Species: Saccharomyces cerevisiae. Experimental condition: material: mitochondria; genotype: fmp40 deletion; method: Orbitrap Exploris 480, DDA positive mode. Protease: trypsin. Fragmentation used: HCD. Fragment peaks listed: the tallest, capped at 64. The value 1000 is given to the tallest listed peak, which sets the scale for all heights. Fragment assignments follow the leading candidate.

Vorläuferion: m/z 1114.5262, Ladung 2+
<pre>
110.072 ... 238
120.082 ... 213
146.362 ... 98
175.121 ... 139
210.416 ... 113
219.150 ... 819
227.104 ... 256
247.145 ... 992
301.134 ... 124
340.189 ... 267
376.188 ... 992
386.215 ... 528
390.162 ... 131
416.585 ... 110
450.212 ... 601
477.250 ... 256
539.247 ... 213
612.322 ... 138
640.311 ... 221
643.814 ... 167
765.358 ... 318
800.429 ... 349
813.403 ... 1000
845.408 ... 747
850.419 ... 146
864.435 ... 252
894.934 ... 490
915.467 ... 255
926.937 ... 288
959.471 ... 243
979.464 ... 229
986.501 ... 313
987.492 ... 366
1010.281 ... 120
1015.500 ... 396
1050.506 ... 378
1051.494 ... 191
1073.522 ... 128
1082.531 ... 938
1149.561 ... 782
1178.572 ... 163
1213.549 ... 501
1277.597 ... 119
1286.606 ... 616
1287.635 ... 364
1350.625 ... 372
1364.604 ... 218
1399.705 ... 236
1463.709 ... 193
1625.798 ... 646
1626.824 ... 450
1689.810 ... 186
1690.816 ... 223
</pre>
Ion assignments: immonium H (110.072), immonium F (120.082), y1 (175.121), a2 (219.150), int PE (227.104), b2 (247.145), int HY (301.134), int PEL (340.189), b3 (376.188), y4 (450.212), int PELH (477.250), b4 (539.247), int PELHY (640.311), b6 (765.358), y15-CH4SO 2+ (813.403), y15 2+ (845.408), y8 (864.435), y9-CH4SO (915.467), y16 2+ (926.937), y9 (979.464), y10-CH4SO (986.501), b8 (1015.500), y10 (1050.506), p-CH4SO 2+ (1082.531), y11-CH4SO (1149.561), b9 (1178.572), y11 (1213.549), y12 (1350.625), b11 (1364.604), y13-CH4SO (1399.705), b12 (1463.709), y15 (1689.810), y15 isotope (1690.816)
Top candidate: FVEYPELHYADVTVDAGM[Oxidation]R - 99%
Mods: oxidation on M18 | Species: Saccharomyces cerevisiae | Precursor neutral mass: 2227.038 Da